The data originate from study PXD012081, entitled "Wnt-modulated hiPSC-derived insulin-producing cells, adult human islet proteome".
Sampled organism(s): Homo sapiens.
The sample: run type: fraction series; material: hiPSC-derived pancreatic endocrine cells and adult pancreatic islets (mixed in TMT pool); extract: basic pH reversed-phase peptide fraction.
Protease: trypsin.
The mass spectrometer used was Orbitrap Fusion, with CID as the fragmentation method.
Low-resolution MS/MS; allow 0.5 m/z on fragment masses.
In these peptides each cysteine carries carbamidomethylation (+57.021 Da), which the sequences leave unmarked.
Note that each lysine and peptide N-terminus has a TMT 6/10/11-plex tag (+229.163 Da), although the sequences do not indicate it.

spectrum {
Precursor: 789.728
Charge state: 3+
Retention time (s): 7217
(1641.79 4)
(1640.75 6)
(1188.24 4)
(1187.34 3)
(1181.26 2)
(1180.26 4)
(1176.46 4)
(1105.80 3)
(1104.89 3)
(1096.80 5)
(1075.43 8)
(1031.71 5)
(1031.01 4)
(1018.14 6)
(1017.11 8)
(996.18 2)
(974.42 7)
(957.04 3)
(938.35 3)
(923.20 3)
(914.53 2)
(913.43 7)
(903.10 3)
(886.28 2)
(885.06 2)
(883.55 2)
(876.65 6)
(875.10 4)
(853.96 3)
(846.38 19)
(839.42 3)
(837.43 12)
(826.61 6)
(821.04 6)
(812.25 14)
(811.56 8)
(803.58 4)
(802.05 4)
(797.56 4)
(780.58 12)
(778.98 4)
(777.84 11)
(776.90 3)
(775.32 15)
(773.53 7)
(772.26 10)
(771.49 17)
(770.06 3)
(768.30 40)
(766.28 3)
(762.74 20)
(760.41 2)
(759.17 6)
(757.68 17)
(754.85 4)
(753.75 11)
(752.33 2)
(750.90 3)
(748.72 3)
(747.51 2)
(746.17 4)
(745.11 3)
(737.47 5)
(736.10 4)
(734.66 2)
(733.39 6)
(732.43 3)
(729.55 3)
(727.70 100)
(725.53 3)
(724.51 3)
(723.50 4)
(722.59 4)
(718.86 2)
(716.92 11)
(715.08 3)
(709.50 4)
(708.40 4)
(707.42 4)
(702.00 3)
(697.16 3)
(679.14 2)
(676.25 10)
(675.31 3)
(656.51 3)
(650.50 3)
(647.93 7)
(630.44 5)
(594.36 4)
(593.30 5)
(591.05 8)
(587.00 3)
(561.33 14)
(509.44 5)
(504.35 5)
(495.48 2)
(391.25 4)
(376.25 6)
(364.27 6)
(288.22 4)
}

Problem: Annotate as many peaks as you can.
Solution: 288.22 is y2, 630.44 is y5, 913.43 is y8, 676.25 is y11++, 757.68 is y12++, 593.30 is b3, 591.05 is b8++, 727.70 is b10++, 771.49 is b11++, 1640.75 is b12, 762.74 is b11-H2O++ or b11-NH3++, 812.25 is b12-H2O++ or b12-NH3++, 914.53 is y8 13C, 1641.79 is b12 13C

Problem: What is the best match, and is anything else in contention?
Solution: SYIGM(+15.99)GYYNCSVPQTILR
Confidence: near certain
Next best: nothing close

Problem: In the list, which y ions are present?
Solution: y2, y5, y8, y11 and y12.

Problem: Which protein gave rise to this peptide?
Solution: Glycine dehydrogenase (decarboxylating), mitochondrial (GLDC, P23378), residues 132 to 149.